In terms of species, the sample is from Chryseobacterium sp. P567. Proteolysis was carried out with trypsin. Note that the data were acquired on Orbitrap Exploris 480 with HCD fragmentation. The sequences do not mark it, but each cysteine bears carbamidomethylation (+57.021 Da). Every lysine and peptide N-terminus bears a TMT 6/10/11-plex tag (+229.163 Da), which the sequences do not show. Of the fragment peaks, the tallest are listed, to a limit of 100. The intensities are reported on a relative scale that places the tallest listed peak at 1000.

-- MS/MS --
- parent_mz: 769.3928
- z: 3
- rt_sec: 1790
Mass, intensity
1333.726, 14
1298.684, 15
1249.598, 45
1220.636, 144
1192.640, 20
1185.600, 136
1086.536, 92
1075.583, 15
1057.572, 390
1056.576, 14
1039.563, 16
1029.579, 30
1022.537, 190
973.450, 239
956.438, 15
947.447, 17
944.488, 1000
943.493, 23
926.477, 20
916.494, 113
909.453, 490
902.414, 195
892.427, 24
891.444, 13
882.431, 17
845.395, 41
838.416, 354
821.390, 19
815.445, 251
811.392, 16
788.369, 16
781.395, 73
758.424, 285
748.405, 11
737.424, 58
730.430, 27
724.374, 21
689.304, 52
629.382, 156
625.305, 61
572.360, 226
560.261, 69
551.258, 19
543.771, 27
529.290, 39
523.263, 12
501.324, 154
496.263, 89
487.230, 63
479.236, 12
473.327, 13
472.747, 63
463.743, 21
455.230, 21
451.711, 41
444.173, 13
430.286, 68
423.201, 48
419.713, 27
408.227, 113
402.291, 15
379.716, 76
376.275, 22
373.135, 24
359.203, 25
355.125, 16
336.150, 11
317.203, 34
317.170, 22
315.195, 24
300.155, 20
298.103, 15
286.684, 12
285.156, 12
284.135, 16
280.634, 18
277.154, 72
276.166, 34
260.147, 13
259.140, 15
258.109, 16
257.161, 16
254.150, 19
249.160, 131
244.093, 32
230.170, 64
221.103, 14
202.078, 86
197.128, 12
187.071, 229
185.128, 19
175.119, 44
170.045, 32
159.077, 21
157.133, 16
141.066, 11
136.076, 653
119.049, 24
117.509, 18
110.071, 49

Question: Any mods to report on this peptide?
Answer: Yes, the peptide carries oxidation on M18.

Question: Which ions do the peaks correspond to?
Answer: 175.119 y1 | 276.166 y2 | 423.201 y3 | 560.261 y4 | 280.634 y4 2+ | 689.304 y5 | 788.369 y6 | 845.395 y7 | 902.414 y8 | 451.711 y8 2+ | 973.450 y9 | 487.230 y9 2+ | 1086.536 y10 | 543.771 y10 2+ | 1249.598 y11 | 625.305 y11 2+ | 317.203 b1 | 430.286 b2 | 501.324 b3 | 572.360 b4 | 629.382 b5 | 758.424 b6 | 815.445 b7 | 944.488 b8 | 1057.572 b9 | 1220.636 b10 | 1333.726 b11 | 259.140 y2-NH3 | 359.203 y3-CH4SO | 496.263 y4-CH4SO | 336.150 y5-H2O 2+ | 724.374 y6-CH4SO | 781.395 y7-CH4SO | 838.416 y8-CH4SO | 419.713 y8-CH4SO 2+ | 909.453 y9-CH4SO | 455.230 y9-CH4SO 2+ | 1022.537 y10-CH4SO | 1185.600 y11-CH4SO | 1298.684 y12-CH4SO | 926.477 b8-H2O | 1039.563 b9-H2O | 402.291 a2 | 473.327 a3 | 730.430 a6 | 916.494 a8 | 1029.579 a9 | 1192.640 a10 | 157.133 internal IA-CO | 159.077 internal GE-CO | 185.128 internal IA | 187.071 internal GE | 244.093 internal GEG | 249.160 internal IY-CO | 258.109 internal AGE | 277.154 internal IY | 285.156 internal AGGV | 300.155 internal GEI | 373.135 internal GEGE | 110.071 imm(H) | 136.076 imm(Y) | 230.170 tag ion

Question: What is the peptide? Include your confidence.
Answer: SIAAGEGEIYIAGGVEHM[+15.9949]TR (prob. 0.99)

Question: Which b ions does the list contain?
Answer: b1, b2, b3, b4, b5, b6, b7, b8, b9, b10 and b11.

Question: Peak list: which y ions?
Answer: y1, y2, y3, y4, y5, y6, y7, y8, y9, y10 and y11.

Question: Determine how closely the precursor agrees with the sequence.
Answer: Calculated m/z: 769.3931; error: -0.4 ppm.

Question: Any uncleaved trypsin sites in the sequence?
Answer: There are none.